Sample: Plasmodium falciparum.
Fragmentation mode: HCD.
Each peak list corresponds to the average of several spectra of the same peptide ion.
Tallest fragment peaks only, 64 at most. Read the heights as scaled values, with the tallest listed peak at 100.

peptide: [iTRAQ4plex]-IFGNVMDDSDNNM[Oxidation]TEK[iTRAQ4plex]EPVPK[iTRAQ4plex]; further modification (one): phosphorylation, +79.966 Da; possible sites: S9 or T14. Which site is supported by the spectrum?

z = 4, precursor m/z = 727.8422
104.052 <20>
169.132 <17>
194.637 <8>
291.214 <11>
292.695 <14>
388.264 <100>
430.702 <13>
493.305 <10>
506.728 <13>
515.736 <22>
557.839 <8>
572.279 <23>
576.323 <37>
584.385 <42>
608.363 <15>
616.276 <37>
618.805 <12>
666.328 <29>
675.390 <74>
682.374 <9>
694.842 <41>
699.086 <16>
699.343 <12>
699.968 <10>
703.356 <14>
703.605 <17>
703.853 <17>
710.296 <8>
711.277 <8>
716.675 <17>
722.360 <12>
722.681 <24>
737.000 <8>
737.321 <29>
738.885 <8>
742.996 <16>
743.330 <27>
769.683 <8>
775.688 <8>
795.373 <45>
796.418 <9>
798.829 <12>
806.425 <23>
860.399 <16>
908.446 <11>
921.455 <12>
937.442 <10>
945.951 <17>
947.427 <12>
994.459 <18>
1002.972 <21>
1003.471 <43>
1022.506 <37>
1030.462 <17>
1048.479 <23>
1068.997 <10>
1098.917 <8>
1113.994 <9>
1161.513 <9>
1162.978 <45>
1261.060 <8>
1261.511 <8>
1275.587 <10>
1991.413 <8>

A fit to y8^2 at 608.363 and y10^2 at 738.885 is obtained with S9 and not with T14. It sits on S9: [iTRAQ4plex]-IFGNVMDDS[Phospho]DNNM[Oxidation]TEK[iTRAQ4plex]EPVPK[iTRAQ4plex].

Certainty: highly likely
Peak annotations: 104.052 imm. M | 194.637 y2^2 | 291.214 y1 | 292.695 y4^2 | 388.264 y2 | 493.305 y6^2 | 557.839 y7^2 | 576.323 b4 | 584.385 y4 | 608.363 y8^2 | 675.390 b5 | 703.356 prec-H3PO4^4 | 703.605 prec-H3PO4^4 iso1 | 703.853 prec-H3PO4^4 iso2 | 738.885 y10^2 | 806.425 b6 | 921.455 b7 | 994.459 y14^2 | 1002.972 y15-H3PO4^2 | 1003.471 y15-H3PO4^2 iso1 | 1113.994 b17-H3PO4^2 | 1162.978 b17^2 | 1261.060 b19^2